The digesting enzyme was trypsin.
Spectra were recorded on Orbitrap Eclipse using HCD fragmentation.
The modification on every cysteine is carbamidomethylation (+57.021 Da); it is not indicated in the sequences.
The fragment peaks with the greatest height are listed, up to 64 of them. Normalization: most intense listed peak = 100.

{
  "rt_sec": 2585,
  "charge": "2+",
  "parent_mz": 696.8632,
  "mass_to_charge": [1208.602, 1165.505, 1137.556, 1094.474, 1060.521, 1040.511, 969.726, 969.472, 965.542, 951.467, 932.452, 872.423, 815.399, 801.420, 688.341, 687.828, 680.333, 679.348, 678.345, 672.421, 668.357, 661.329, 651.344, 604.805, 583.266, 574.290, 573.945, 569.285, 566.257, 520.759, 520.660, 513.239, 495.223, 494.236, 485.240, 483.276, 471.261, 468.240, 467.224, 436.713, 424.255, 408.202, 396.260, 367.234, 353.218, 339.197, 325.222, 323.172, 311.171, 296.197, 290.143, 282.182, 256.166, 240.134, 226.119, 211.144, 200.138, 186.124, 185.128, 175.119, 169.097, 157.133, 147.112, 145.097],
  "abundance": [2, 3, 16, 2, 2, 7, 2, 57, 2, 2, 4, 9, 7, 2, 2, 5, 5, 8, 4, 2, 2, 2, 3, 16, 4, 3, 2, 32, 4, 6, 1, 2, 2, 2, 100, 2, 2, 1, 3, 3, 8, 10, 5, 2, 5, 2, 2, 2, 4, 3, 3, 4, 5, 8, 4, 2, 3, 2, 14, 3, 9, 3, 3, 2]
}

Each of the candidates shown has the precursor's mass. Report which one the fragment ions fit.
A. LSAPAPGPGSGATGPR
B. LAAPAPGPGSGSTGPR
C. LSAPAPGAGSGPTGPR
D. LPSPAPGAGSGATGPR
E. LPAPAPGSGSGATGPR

Which one? B, LAAPAPGPGSGSTGPR.

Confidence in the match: 99%
Labelled peaks: 157.133 [a2] | 169.097 [int(AP)] | 175.119 [y1] | 185.128 [b2] | 226.119 [int(APG)] | 240.134 [int(AAP)] | 256.166 [b3] | 311.171 [int(AAPA)] | 323.172 [int(PAPG)] | 325.222 [a4] | 353.218 [b4] | 396.260 [a5] | 408.202 [y9(2+)] | 424.255 [b5] | 436.713 [y10(2+)] | 485.240 [y11(2+)] | 520.759 [y12(2+)] | 569.285 [y13(2+)] | 574.290 [y6] | 604.805 [y14(2+)] | 661.329 [y7] | 801.420 [b10-H2O] | 815.399 [y9] | 872.423 [y10] | 951.467 [y11-H2O] | 969.472 [y11] | 1040.511 [y12] | 1137.556 [y13] | 1208.602 [y14]